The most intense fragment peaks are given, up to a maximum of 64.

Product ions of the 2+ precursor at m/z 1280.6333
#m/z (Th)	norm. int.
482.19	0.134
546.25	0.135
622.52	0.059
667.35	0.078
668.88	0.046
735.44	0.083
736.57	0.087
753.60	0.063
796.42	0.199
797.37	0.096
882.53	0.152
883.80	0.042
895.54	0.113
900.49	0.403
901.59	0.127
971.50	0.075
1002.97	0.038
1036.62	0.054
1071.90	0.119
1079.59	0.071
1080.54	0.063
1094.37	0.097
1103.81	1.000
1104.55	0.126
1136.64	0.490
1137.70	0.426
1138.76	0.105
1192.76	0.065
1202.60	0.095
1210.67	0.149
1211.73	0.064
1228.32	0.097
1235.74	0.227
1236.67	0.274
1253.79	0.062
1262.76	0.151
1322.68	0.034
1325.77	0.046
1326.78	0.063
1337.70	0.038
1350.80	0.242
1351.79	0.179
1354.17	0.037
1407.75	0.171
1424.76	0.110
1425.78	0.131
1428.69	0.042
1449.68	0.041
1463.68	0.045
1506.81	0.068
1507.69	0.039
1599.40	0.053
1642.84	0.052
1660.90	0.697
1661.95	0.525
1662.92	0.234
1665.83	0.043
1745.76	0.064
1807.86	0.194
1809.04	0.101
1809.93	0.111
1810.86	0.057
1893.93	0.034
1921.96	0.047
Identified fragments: y21^2 (1103.81); y16 (1660.90); y16 M+1 (1661.95); y10 (1136.64); y10 M+1 (1137.70); b8 (900.49); y12 (1350.80); y11 (1235.74); y6 (796.42); y17 (1807.86); y12 M+1 (1351.79); b8-H2O (882.53); b12 (1210.67); b8 M+1 (901.59); y7 (895.54); b14 (1424.76); y17 M+1 (1809.04); y6 M+1 (797.37); b7-H2O (735.44); y5 (667.35); y9 (1079.59); y14 (1506.81); b12 M+1 (1211.73); b7 (753.60); b6-H2O (622.52); b10-H2O (1036.62); y16-H2O (1642.84); b13 (1325.77); b15-H2O (1463.68); b17 (1665.83); y13 (1449.68); y14 M+1 (1507.69); b19 (1893.93)
Candidate: [Carbamidomethyl]-TPVPSTLM[Oxidation]PGGVDVGPSVESYELR [moderate]
Precursor neutral mass: 2559.252 Da

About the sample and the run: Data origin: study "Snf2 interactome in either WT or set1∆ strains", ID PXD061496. The biological material was derived from Saccharomyces cerevisiae. Enzymatic digestion was performed using trypsin. The mass spectrometer used for acquisition was Orbitrap Fusion. Low-resolution MS/MS; allow 0.5 m/z on fragment masses.